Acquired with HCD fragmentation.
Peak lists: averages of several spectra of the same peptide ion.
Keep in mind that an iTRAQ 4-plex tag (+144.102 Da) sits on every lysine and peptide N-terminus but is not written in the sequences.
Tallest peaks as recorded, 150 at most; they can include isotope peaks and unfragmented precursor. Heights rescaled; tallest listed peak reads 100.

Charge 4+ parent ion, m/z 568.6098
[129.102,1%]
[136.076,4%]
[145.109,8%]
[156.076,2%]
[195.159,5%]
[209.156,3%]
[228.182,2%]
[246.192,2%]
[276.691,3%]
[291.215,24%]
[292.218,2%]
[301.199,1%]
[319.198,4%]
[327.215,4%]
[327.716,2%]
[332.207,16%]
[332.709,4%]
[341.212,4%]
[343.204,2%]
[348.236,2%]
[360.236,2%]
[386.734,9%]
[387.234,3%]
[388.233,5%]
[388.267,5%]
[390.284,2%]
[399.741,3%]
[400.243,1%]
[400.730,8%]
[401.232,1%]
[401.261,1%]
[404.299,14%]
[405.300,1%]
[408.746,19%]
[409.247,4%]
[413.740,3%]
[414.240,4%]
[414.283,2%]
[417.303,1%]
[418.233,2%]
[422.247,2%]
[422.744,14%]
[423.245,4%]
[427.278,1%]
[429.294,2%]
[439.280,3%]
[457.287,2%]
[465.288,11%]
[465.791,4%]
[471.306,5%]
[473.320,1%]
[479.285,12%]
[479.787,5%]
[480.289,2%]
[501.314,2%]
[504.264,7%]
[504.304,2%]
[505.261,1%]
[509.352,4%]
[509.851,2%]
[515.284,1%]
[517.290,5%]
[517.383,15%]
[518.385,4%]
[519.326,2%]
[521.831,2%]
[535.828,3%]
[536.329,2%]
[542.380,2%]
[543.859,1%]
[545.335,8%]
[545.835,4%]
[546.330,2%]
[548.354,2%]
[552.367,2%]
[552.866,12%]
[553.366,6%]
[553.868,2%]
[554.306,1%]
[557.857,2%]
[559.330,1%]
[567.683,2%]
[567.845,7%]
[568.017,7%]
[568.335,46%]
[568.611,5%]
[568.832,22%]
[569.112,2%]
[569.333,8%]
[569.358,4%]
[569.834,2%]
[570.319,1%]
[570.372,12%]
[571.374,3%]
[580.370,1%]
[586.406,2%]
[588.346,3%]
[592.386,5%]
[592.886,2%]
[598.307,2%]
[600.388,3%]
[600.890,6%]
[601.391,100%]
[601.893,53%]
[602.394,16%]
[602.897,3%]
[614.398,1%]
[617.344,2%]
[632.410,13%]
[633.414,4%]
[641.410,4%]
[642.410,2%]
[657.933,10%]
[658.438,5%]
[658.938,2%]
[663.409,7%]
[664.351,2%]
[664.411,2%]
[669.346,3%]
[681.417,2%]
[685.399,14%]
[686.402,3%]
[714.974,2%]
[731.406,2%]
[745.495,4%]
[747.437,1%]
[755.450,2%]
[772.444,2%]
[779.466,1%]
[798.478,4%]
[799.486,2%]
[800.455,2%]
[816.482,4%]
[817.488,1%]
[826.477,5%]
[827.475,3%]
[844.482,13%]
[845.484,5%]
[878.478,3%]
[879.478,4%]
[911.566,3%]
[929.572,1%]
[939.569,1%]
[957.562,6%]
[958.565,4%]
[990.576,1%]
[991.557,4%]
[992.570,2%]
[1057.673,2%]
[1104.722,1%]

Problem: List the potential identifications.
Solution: KYTYLIPSKIDIIK
ID confidence: confident, 99%
Not ruled out: nothing close

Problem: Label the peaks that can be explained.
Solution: 136.076: Imm-Y; 145.109: cleaved tag; 209.156: b1 2+; 291.215: y1; 292.218: y1 iso1; 332.207: b3-H2O 2+; 332.709: b3-H2O 2+ iso1; 341.212: b3 2+; 360.236: SK internal; 401.261: y8 3+; 404.299: y2; 405.300: y2 iso1; 413.740: b4-H2O 2+; 417.303: b1; 422.744: b4 2+; 423.245: b4 2+ iso1; 439.280: PSK-H2O internal; 457.287: PSK internal; 473.320: SKI internal; 479.285: b5 2+; 479.787: b5 2+ iso1; 480.289: b5 2+ iso2; 501.314: KID internal; 509.352: y6 2+; 509.851: y6 2+ iso1; 517.383: y3; 518.385: y3 iso1; 535.828: b6 2+; 536.329: b6 2+ iso1; 543.859: y7-H2O 2+; 552.866: y7 2+; 553.366: y7 2+ iso1; 553.868: y7 2+ iso2; 568.611: p 4+; 570.372: IPSK internal; 571.374: IPSK internal iso1; 580.370: b2; 588.346: SKID internal; 592.386: y8-H2O 2+; 592.886: y8-H2O 2+ iso1; 601.391: y8 2+; 601.893: y8 2+ iso1; 602.394: y8 2+ iso2; 602.897: y8 2+ iso3; 614.398: y4-H2O; 632.410: y4; 633.414: y4 iso1; 657.933: y9 2+; 658.438: y9 2+ iso1; 658.938: y9 2+ iso2; 663.409: b3-H2O; 664.411: b3-H2O iso1; 681.417: b3; 685.399: PSKID internal; 686.402: PSKID internal iso1; 745.495: y5; 755.450: b9-NH3 2+; 798.478: PSKIDI internal; 799.486: PSKIDI internal iso1; 816.482: a4; 817.488: a4 iso1; 826.477: b4-H2O; 827.475: b4-H2O iso1; 844.482: b4; 845.484: b4 iso1; 929.572: a5; 957.562: b5; 958.565: b5 iso1; 1104.722: y7

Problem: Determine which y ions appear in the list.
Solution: y1, y2, y3, y4, y5, y6, y7, y8 and y9.

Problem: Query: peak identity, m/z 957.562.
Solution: m/z 957.562 is identified as b5, representing the first 5 residues (KYTYL), charge 1+.

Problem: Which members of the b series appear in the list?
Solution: b1, b2, b3, b4, b5 and b6.